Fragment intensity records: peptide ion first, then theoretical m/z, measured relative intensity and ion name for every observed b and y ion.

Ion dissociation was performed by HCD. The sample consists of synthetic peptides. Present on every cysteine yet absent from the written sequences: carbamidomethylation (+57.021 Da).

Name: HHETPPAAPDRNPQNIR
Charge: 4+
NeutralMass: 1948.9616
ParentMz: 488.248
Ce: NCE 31
x: [555.2941, 674.8577, 626.3312, 590.8127, 482.5918, 370.5319, 505.2154, 301.6377, 275.1251, 449.2543, 350.1641, 770.3580, 385.6826, 450.2408, 175.1190, 723.3840, 506.7678, 253.1113, 841.3951, 314.1823, 371.2037]
relInt: [1.000, 0.676, 0.473, 0.321, 0.236, 0.208, 0.184, 0.135, 0.127, 0.115, 0.114, 0.090, 0.088, 0.079, 0.078, 0.077, 0.069, 0.060, 0.042, 0.039, 0.032]
ann: ["y9 2+", "y12 2+", "y11 2+", "y10 2+", "y13 3+", "y9 3+", "b4", "b5 2+", "b2", "y7 2+", "b6 2+", "b7", "b7 2+", "y12 3+", "y1", "y13 2+", "y8 2+", "b4 2+", "b8", "y5 2+", "y6 2+"]

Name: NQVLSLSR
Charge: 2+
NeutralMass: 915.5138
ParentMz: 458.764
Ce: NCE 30
x: [575.3511, 674.4196, 243.1088, 462.2671, 342.1772, 375.2350, 262.1510, 175.1190, 802.4781, 288.1792]
relInt: [1.000, 0.888, 0.556, 0.476, 0.182, 0.112, 0.082, 0.068, 0.015, 0.005]
ann: ["y5", "y6", "b2", "y4", "b3", "y3", "y2", "y1", "y7", "y5 2+"]

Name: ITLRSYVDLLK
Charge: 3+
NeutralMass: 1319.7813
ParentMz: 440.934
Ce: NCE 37
x: [147.1128, 948.5149, 187.1441, 260.1969, 604.3559, 373.2809, 1061.5990, 215.1390, 488.3079, 553.8320, 571.3562, 587.3763]
relInt: [1.000, 0.825, 0.465, 0.447, 0.223, 0.205, 0.169, 0.141, 0.109, 0.081, 0.023, 0.017]
ann: ["y1", "b8", "y3 2+", "y2", "y10 2+", "y3", "b9", "b2", "y4", "y9 2+", "b5", "y5"]

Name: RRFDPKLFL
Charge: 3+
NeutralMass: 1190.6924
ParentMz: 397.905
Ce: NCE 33
x: [288.1561, 575.3049, 400.7299, 132.1019, 279.1703, 457.2720, 313.2095, 157.1084, 672.3576, 336.6824, 460.2779, 440.2524, 530.8062, 800.4526, 617.4021, 230.6426]
relInt: [1.000, 0.240, 0.199, 0.099, 0.059, 0.049, 0.035, 0.026, 0.025, 0.024, 0.022, 0.020, 0.019, 0.016, 0.014, 0.012]
ann: ["b4 2+", "b4", "b6 2+", "y1", "y2", "b7 2+", "b2", "b2 2+", "b5", "b5 2+", "b3", "y7 2+", "b8 2+", "b6", "y5", "b3 2+"]

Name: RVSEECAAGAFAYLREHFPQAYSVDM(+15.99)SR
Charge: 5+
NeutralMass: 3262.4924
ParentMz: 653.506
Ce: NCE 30
x: [601.2940, 585.2664, 472.2514, 710.3138, 524.2133, 761.3246, 832.3618, 787.7075, 811.3866, 623.2817, 774.0358, 797.7148, 1169.5255, 835.0656, 409.1864, 873.3771, 1047.9944, 301.1506, 381.1660, 944.4142, 416.6845, 256.1768, 658.8006, 343.2088, 745.0214, 768.7004, 698.9987, 452.2031, 1043.4941, 1007.9756, 312.1445, 763.3588, 731.3496, 869.9019, 175.1190, 1072.4728, 974.4601, 262.6103, 262.1510, 672.3195, 888.4092, 905.9307, 355.6605, 881.0800, 437.1922, 695.9985, 625.2852, 649.9758, 1316.5940, 480.7138, 236.6293, 205.0968]
relInt: [1.000, 0.701, 0.687, 0.686, 0.677, 0.500, 0.494, 0.472, 0.467, 0.346, 0.311, 0.277, 0.224, 0.212, 0.208, 0.206, 0.196, 0.182, 0.177, 0.169, 0.158, 0.148, 0.132, 0.126, 0.111, 0.109, 0.101, 0.093, 0.093, 0.089, 0.085, 0.084, 0.076, 0.074, 0.074, 0.071, 0.070, 0.066, 0.065, 0.061, 0.060, 0.055, 0.055, 0.050, 0.043, 0.041, 0.040, 0.035, 0.033, 0.031, 0.020, 0.018]
ann: ["b5", "y10 2+", "b4", "y6", "y4", "b6", "b7", "y20 3+", "y21 3+", "y5", "b20 3+", "b21 3+", "y10", "y22 3+", "y3", "y7", "b18 2+", "b5 2+", "b6 2+", "y8", "b7 2+", "b2", "y11 2+", "b3", "y18 3+", "y19 3+", "b18 3+", "b8 2+", "y17 2+", "y16 2+", "y5 2+", "b14 2+", "b19 3+", "y14 2+", "y1", "y9", "b17 2+", "y4 2+", "y2", "y16 3+", "y23 3+", "b16 2+", "y6 2+", "b23 3+", "y7 2+", "y17 3+", "b12 2+", "b17 3+", "y11", "b9 2+", "b4 2+", "y3 2+"]

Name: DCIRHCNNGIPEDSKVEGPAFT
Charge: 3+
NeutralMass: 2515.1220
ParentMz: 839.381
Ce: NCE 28
x: [564.2271, 620.7691, 1276.6056, 638.8064, 1240.5310, 535.7164, 267.1339, 1127.4469, 478.6949, 682.3090, 1125.5050, 545.2501, 935.4833, 1050.5103, 276.0649, 120.0655, 1012.9493, 435.2238, 492.2453, 1041.4600, 720.3563, 421.6734, 948.4280, 791.3303, 1179.5529, 834.8463, 898.8938, 848.4512, 1070.4254, 956.3825, 733.8168]
relInt: [1.000, 0.404, 0.218, 0.157, 0.115, 0.103, 0.051, 0.030, 0.027, 0.025, 0.024, 0.021, 0.021, 0.020, 0.020, 0.018, 0.018, 0.016, 0.015, 0.014, 0.014, 0.013, 0.013, 0.012, 0.011, 0.011, 0.010, 0.008, 0.008, 0.008, 0.007]
ann: ["b9 2+", "b10 2+", "y12", "y12 2+", "b10", "b8 2+", "y2", "b9", "b7 2+", "b5", "b20 2+", "b4", "y9", "y10", "b2", "y1", "b17 2+", "y4", "y5", "b18 2+", "y7", "b6 2+", "b16 2+", "b13 2+", "y11", "b14 2+", "b15 2+", "y8", "b8", "b7", "b12 2+"]

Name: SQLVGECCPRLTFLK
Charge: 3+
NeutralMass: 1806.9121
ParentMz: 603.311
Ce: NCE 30
x: [690.8417, 740.3760, 216.0979, 796.9180, 329.1819, 147.1128, 597.8098, 260.1969, 662.3311, 1380.6763, 874.5509, 1194.6122, 1034.5815, 407.2653, 508.3130, 428.2504]
relInt: [1.000, 0.825, 0.808, 0.782, 0.280, 0.137, 0.115, 0.077, 0.076, 0.071, 0.067, 0.050, 0.049, 0.024, 0.019, 0.009]
ann: ["y11 2+", "y12 2+", "b2", "y13 2+", "b3", "y1", "y9 2+", "y2", "y10 2+", "y11", "y7", "y9", "y8", "y3", "y4", "b4"]

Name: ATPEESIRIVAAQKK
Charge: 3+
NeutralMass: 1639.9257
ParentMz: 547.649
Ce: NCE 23
x: [734.9277, 173.0921, 621.8801, 686.4014, 147.1128, 557.3588, 545.3406, 499.2693, 457.3007, 442.7273, 644.4090, 548.8035, 513.8428, 403.2664, 275.2078]
relInt: [1.000, 0.251, 0.037, 0.029, 0.017, 0.015, 0.013, 0.005, 0.005, 0.004, 0.004, 0.003, 0.003, 0.003, 0.003]
ann: ["y13 2+", "b2", "y11 2+", "y12 2+", "y1", "y10 2+", "y5", "b9 2+", "y8 2+", "b8 2+", "y6", "b10 2+", "y9 2+", "y3", "y2"]

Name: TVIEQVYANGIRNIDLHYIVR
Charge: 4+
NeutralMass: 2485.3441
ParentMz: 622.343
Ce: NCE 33
x: [908.9945, 201.1234, 827.4628, 958.5287, 606.3321, 1022.5580, 400.7425, 550.3348, 791.9443, 344.2005, 639.3549, 800.4777, 734.9228, 1087.0792, 314.2074, 687.3937, 175.1190, 551.9777, 387.2714, 900.4861, 915.5047, 682.0411, 670.3770, 762.7499, 443.2500, 649.8701, 725.0553, 1018.5204, 528.2986, 706.4120, 833.4404, 274.1874, 458.2560, 571.3086, 1028.5887, 490.2843, 1142.6317]
relInt: [1.000, 0.830, 0.536, 0.464, 0.336, 0.293, 0.290, 0.264, 0.253, 0.191, 0.162, 0.145, 0.137, 0.121, 0.106, 0.099, 0.093, 0.090, 0.083, 0.071, 0.064, 0.060, 0.060, 0.051, 0.049, 0.048, 0.044, 0.043, 0.035, 0.026, 0.022, 0.018, 0.017, 0.014, 0.012, 0.012, 0.011]
ann: ["y15 2+", "b2", "y14 2+", "y16 2+", "y15 3+", "y17 2+", "y6 2+", "y4", "y13 2+", "y5 2+", "y16 3+", "y6", "y12 2+", "y18 2+", "b3", "y5", "y1", "y14 3+", "y3", "b16 2+", "y7", "y17 3+", "b6", "y19 3+", "b4", "y10 2+", "y18 3+", "b9", "y13 3+", "y11 2+", "b7", "y2", "y7 2+", "b5", "y8", "y12 3+", "y9"]